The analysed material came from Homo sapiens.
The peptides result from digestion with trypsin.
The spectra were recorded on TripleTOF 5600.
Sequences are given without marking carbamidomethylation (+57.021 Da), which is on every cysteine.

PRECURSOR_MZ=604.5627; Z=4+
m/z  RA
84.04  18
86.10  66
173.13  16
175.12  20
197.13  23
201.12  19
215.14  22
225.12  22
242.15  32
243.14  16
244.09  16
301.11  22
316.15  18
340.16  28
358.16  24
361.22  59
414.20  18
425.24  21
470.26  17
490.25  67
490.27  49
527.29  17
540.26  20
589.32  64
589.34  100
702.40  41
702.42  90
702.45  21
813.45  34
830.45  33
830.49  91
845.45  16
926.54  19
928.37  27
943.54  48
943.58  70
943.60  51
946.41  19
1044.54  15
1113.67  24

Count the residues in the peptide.
22 residues long.

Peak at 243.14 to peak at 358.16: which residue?
The difference is 115.02, which corresponds to aspartate (D), residue mass 115.03.

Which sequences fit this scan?
1) ELDLSNNCLGDAGILQLVESVR 99%

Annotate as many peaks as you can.
175.12 y1
361.22 y3
490.27 y4
589.34 y5
702.42 y6
830.49 y7
943.54 y8
1113.67 y10
243.14 b2
358.16 b3
946.41 b8
813.45 y7-NH3
926.54 y8-NH3
225.12 b2-H2O
340.16 b3-H2O
540.26 b5-H2O
928.37 b8-H2O
215.14 a2
173.13 internal LS-CO
201.12 internal LS
316.15 internal DLS
84.04 imm E-H2O
86.10 imm L/I

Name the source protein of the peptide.
Ribonuclease inhibitor (RNH1, P13489), residues 402 to 423.